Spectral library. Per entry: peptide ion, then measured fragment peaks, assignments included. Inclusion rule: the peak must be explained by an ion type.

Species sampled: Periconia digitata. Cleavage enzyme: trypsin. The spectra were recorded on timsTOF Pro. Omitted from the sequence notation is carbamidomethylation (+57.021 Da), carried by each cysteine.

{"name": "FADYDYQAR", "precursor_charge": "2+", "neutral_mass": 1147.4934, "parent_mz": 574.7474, "mz_values": [334.137, 612.229, 652.306, 815.360, 930.393, 1001.426], "intensity_values": [7, 4, 16, 34, 100, 52], "annotation": ["b3", "b5", "y5", "y6", "y7", "y8"]}
Estimated probability: 98%